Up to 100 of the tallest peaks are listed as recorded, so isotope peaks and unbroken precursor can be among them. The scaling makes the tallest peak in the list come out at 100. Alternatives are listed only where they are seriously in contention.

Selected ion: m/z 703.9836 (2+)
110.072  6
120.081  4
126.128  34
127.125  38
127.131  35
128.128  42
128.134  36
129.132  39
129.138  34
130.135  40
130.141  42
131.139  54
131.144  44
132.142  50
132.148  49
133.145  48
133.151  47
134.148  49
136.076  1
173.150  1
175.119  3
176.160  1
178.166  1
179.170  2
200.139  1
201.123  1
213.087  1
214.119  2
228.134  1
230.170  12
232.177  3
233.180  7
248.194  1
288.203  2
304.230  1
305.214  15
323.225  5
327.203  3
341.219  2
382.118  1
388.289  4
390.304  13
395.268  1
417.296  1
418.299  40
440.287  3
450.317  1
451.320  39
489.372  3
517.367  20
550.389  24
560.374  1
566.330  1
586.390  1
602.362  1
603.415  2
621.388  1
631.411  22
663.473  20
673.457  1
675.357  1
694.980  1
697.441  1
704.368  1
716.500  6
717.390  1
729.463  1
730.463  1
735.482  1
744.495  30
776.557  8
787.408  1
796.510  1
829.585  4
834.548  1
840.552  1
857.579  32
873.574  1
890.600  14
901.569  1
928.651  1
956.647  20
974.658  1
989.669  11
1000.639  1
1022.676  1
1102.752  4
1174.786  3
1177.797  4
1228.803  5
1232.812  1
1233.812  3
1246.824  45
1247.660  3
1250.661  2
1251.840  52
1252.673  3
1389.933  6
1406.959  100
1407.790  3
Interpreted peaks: 451.320 (y1), 550.389 (y2), 663.473 (y3), 776.557 (y4), 890.600 (y5), 989.669 (y6), 418.299 (b1), 517.367 (b2), 631.411 (b3), 744.495 (b4), 857.579 (b5), 956.647 (b6), 873.574 (y5-NH3), 840.552 (b5-NH3), 390.304 (a1), 489.372 (a2), 603.415 (a3), 716.500 (a4), 829.585 (a5), 928.651 (a6), 694.980 (parent-H2O++), 1406.959 (parent), 200.139 (int NL-CO), 214.119 (int VN), 228.134 (int NL), 327.203 (int VNL), 341.219 (int NLL), 440.287 (int VNLL), 305.214 (whole tag), 126.128 (reporter ion), 127.125 (reporter ion), 127.131 (reporter ion), 128.128 (reporter ion), 128.134 (reporter ion), 129.132 (reporter ion), 129.138 (reporter ion), 130.135 (reporter ion), 130.141 (reporter ion), 131.139 (reporter ion), 131.144 (reporter ion), 132.142 (reporter ion), 132.148 (reporter ion), 133.145 (reporter ion), 133.151 (reporter ion), 134.148 (reporter ion)
Possible identities:
- (+304.21)-LVNLLVK(+304.21) (confident)
Modifications: a TMTpro tag on the N-terminus and a TMTpro tag on K7
Monoisotopic mass: 1405.9518 Da
Error: +0.6 ppm
Explained intensity: 84%
Bond coverage: 6 of 6
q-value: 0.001
Precursor neutral mass: 1405.953 Da
Residues whose order the peaks leave open: none

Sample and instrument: This sample is of Python bivittatus origin. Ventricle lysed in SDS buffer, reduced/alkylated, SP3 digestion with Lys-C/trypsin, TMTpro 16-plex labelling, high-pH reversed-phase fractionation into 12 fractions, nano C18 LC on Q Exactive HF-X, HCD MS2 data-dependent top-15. Sample conditions: material: heart ventricle tissue; mixed: pooled feeding timepoints (TMT multiplex). The peptides result from digestion with trypsin. Measured on Q Exactive HF-X. Note that fragments of known charge are reported as if singly charged.